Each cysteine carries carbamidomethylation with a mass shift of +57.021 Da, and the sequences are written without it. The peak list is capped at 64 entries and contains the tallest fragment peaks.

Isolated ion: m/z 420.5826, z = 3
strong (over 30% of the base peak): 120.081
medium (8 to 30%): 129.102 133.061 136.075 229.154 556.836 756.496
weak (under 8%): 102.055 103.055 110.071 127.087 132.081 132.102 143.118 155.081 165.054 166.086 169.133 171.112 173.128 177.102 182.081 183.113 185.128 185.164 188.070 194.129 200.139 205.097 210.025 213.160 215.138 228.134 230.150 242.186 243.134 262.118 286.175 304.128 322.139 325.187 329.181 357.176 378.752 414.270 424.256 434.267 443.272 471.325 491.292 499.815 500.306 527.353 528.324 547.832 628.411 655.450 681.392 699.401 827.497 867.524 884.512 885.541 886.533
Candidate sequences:
- FGGLETKLKGPL, very high, 99%
Elemental formula: C59H98N14O16
Calculated mass: 1258.7285 Da
Bonds covered: 11 of 11
Source protein: Uncharacterized protein KIAA0513 (KIAA0513, O60268)
Fragment matches: 132.102 y1 +L, 229.154 y2 +P, 286.175 y3 +G, 414.270 y4 +K, 527.353 y5 +L, 655.450 y6 +K, 756.496 y7 +T, 378.752 y7++, 885.541 y8 +E, 443.272 y8++, 499.815 y9++ +L, 528.324 y10++ +G, 556.836 y11++ +G, 205.097 b2 +FG, 262.118 b3 +G, 867.524 y8-H2O, 434.267 y8-H2O++, 547.832 y11-H2O++, 177.102 a2, 127.087 int(GP-CO), 143.118 int(GL-CO), 155.081 int(GP), 171.112 int(GL), 215.138 int(LE-CO), 228.134 int(GGL), 230.150 int(TK), 242.186 int(KL), 243.134 int(LE), 357.176 int(GGLE), 471.325 int(TKLK), 102.055 imm(E), 120.081 imm(F)

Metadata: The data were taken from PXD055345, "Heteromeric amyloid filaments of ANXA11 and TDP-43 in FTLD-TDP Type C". The sample was taken from Homo sapiens. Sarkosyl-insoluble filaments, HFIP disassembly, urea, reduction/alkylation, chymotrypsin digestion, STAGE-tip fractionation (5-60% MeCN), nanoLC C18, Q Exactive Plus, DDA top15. Experimental condition: material: prefrontal cortex, sarkosyl-insoluble filament extract; clinical group: FTLD-TDP type C; extract: sarkosyl-insoluble, chymotrypsin digest; fraction: 2. Proteolysis was carried out with chymotrypsin. The mass spectrometer used was Q Exactive Plus, with HCD as the fragmentation method.